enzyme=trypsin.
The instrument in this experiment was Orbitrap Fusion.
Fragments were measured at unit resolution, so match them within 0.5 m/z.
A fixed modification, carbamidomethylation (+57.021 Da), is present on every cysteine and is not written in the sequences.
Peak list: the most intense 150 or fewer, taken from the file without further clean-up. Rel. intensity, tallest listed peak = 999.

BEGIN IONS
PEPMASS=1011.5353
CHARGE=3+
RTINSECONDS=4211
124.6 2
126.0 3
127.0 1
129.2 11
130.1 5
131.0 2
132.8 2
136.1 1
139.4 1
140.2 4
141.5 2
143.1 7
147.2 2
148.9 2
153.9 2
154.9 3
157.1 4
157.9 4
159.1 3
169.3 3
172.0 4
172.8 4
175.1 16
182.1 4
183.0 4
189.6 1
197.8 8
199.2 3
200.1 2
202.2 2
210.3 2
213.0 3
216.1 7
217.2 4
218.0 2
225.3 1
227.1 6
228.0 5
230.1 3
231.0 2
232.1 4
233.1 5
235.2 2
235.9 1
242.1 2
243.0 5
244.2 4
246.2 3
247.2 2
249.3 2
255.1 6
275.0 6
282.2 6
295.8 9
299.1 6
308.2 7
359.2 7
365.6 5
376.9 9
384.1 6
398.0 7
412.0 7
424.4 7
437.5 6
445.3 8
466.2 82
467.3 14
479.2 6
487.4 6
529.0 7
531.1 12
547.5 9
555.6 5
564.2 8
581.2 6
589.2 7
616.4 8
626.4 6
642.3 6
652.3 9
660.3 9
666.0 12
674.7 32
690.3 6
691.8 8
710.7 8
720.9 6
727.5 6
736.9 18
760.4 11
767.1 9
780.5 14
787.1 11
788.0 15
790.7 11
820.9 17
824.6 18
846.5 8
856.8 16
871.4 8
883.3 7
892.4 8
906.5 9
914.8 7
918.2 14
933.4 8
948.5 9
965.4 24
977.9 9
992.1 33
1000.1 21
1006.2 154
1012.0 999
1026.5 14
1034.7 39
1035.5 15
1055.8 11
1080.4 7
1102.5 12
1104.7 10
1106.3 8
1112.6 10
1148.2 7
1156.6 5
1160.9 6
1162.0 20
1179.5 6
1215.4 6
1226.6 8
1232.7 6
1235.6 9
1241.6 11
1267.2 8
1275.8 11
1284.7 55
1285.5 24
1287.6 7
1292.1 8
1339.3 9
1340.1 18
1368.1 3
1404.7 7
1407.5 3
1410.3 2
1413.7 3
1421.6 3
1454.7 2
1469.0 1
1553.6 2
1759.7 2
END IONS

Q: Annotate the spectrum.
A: 175.1 y(1), 182.1 b(2)-H2O, 246.2 y(2), 466.2 y(4), 467.3 y(4) 13C, 581.2 y(5), 674.7 b(12)++, 780.5 b(21)+++, 856.8 b(23)+++, 965.4 y(9), 1034.7 b(18)++, 1112.6 y(20)++, 1284.7 b(23)++, 1339.3 y(24)++

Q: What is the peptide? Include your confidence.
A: QARPENIIVGIRPEHIEDSALLDGYAR
Match confidence: almost certain

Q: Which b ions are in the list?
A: b12, b18, b21 and b23.

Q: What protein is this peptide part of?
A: Trehalose import ATP-binding protein SugC (sugC, I7FJ82), residues 276 to 302.

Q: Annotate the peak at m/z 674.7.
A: The ion at m/z 674.7 is b(12)++, corresponding to the first 12 residues (QARPENIIVGIR), charge 2+.